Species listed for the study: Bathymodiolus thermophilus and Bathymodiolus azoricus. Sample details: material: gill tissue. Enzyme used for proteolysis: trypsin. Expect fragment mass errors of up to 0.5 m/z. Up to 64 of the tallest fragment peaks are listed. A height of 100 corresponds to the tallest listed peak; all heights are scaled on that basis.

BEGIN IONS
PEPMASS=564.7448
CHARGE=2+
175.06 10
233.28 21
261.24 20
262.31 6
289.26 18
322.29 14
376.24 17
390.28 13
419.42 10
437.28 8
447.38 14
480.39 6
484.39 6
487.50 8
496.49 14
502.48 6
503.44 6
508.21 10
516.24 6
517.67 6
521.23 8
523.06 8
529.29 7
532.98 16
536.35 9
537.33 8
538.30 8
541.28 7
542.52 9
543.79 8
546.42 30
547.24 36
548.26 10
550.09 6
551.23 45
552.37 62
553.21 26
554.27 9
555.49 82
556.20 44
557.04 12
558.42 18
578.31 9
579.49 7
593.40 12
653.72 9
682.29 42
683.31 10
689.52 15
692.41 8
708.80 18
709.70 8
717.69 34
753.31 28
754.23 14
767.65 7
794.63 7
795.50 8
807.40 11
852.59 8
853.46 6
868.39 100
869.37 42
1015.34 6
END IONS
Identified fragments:
175.06	y1 +R
322.29	y2 +M(ox)
437.28	y3 +D
551.23	y4 +N
682.29	y5 +M
753.31	y6 +A
868.39	y7 +D
1015.34	y8 +F
508.21	y8^2+
261.24	b2 +IF
376.24	b3 +D
447.38	b4 +A
578.31	b5 +M
692.41	b6 +N
807.40	b7 +D
233.28	a2
555.49	p-H2O^2+
683.31	y5 M+1
754.23	y6 M+1
869.37	y7 M+1
Best match: IFDAMNDM(ox)R (0.99)
PTMs: oxidation on M8 | Monoisotopic mass: 1127.4740 Da | Error: +1.0 ppm | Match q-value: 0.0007 | Order taken from the database: none